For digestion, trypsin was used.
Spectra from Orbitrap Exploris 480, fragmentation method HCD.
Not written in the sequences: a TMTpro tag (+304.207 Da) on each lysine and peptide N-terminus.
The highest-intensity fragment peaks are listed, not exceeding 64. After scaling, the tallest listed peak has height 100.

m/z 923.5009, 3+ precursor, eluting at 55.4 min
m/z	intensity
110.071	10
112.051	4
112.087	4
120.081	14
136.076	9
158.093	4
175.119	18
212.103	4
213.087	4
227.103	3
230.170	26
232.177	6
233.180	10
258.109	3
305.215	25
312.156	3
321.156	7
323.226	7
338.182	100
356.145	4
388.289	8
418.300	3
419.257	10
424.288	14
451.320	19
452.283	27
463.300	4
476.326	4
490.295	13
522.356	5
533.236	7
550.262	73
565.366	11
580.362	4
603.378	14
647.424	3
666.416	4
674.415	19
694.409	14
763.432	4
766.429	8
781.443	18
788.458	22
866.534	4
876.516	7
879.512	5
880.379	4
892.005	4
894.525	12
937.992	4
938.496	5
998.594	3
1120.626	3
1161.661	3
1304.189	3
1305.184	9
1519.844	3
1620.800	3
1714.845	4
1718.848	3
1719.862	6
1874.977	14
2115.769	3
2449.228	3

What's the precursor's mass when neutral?
The value is 2767.481 Da, the product of (m/z − 1.00728) and 3.

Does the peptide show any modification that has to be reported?
Negative.

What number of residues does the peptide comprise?
Its length is 18 residues.

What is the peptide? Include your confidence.
FLESLPEEEQQRVLGEEK (99%)

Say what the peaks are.
imm R-NH3 = 112.087; imm F = 120.081; intact tag = 305.215; int. PEE = 356.145; a1 = 424.288; y1 = 451.320; b1 = 452.283; b2 = 565.366; y2 = 580.362; a3 = 666.416; b3 = 694.409; b4-H2O = 763.432; y4 = 766.429; b4 = 781.443; a5 = 866.534; b5-H2O = 876.516; y5 = 879.512; b5 = 894.525; y13²⁺ = 937.992; y13²⁺ iso1 = 938.496; b7 = 1120.626; y10 = 1519.844; y13 = 1874.977

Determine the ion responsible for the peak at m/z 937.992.
Peak at m/z 937.992, assigned y13²⁺: the last 13 residues (PEEEQQRVLGEEK), charge 2+.